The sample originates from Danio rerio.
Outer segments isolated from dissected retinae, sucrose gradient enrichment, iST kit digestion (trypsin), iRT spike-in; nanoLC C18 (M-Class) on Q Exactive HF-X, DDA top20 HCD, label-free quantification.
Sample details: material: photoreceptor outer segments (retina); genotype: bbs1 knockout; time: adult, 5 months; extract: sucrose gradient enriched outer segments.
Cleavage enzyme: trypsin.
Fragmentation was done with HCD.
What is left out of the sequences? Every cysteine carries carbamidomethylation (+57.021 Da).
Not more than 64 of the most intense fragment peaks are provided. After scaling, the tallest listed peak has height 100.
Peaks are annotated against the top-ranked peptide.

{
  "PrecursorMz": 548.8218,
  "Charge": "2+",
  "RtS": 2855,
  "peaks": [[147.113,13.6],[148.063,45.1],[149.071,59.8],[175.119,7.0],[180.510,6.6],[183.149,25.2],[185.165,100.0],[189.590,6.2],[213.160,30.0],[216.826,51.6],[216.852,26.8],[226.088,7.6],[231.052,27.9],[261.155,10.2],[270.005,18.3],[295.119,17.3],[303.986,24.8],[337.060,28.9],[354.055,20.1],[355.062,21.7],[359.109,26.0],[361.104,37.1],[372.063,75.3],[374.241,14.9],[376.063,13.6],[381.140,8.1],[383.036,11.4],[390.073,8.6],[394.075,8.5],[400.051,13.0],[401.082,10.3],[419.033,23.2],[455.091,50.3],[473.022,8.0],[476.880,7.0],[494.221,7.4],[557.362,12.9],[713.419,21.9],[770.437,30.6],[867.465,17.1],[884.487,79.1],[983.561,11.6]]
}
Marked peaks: 147.113 (y1), 261.155 (y2), 374.241 (y3), 713.419 (y6), 770.437 (y7), 884.487 (y8), 983.561 (y9), 213.160 (b2), 867.465 (y8-17), 185.165 (a2)
Top candidate: IVNGPEILNK 99%
PTMs: none | Molecular formula: C49H85N13O15 | Matched intensity: 32% | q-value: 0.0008 | Protein: Vesicle-fusing ATPase (nsfa, A0A8M9PEX3) | Location: 284-293